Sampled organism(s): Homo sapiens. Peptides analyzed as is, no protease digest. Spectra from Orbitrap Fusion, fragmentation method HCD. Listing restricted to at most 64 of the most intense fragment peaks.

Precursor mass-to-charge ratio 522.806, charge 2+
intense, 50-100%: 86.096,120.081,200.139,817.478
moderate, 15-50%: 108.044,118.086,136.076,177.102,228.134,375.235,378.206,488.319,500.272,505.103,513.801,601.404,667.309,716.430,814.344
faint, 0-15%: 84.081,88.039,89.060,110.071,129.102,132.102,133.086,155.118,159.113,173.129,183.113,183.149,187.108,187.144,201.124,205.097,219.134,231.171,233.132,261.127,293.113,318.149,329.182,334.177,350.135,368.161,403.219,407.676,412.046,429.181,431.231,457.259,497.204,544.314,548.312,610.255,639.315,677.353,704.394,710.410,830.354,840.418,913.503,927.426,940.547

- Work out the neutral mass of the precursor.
  Multiplying (m/z − 1.00728) by 2 gives a neutral mass of 1043.597 Da.

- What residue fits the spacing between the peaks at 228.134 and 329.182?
  Gap: 101.048 | Match: threonine (T) | Residue mass: 101.048

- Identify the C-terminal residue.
  Leucine or isoleucine (L/I)

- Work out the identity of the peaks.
  86.096 is L/I immonium, 88.039 is D immonium, 132.102 is y1, 200.139 is a2, 228.134 is b2, 329.182 is b3, 375.235 is y3, 457.259 is b8++, 488.319 is y4, 513.801 is p-H2O++, 601.404 is y5, 716.430 is y6, 817.478 is y7, 913.503 is b8

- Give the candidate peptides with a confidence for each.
  NLTDLISRL
Confidence: 98%
Probably co-isolated: GFYEGIM(ox)LV (2+), giving 118.086 is y1, 205.097 is b2, 231.171 is y2, 368.161 is b3, 378.206 is y3, 497.204 is b4, 548.312 is y5, 667.309 is b6, 677.353 is y6, 814.344 is b7, 840.418 is y7, 927.426 is b8